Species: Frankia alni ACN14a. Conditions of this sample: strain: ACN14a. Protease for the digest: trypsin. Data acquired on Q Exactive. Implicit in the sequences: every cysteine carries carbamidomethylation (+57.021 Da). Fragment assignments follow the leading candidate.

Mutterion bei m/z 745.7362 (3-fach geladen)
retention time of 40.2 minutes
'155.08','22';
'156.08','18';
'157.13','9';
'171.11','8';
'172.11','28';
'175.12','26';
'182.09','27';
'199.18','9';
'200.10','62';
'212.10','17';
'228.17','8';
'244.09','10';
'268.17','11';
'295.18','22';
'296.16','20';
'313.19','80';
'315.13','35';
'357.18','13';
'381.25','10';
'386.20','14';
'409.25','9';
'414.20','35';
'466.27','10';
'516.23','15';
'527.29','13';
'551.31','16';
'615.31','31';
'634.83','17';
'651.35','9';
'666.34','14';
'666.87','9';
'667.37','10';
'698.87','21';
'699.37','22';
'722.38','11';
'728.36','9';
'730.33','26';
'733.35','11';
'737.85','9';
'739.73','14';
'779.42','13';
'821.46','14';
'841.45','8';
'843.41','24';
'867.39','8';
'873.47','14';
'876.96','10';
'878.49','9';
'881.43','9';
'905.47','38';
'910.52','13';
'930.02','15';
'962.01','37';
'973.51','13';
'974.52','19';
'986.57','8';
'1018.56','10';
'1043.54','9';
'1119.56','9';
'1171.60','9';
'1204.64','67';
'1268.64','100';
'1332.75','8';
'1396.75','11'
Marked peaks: y1 = 175.12, y4 = 516.23, y5 = 615.31, y6 = 730.33, y7 = 843.41, y9 = 1043.54, y11 = 1171.60, y12 = 1268.64, y12^2 = 634.83, y13 = 1396.75, y13^2 = 698.87, y16^2 = 841.45, y17^2 = 876.96, y18^2 = 905.47, y19^2 = 962.01, y20^2 = 1018.56, b2 = 200.10, b3 = 313.19, y5-CH4SO = 551.31, y6-CH4SO = 666.34, y7-CH4SO = 779.42, y8-CH4SO = 878.49, y12-CH4SO = 1204.64, y13-CH4SO = 1332.75, y13-CH4SO^2 = 666.87, y18-CH4SO^2 = 873.47, y19-CH4SO^2 = 930.02, b2-H2O = 182.09, b3-H2O = 295.18, b3-NH3 = 296.16, b4-NH3 = 409.25, b5-NH3 = 466.27, b7-H2O = 651.35, b8-H2O = 722.38, b9-H2O = 821.46, a2 = 172.11, precursor-H2O^3 = 739.73, int PG = 155.08, int IG = 171.11, int VK = 228.17, int GAD = 244.09, int GADA = 315.13, int IGAD = 357.18, y13^2 M+1 = 699.37
Top candidate: QAIIGADAVKPGATVIDVGM[Oxidation]HR [99%]
Explained intensity: 80%
Species: Frankia alni
Order not shown by the fragments: Q1-A2, D7-V9, G12-A13, T14-V15, G19-H21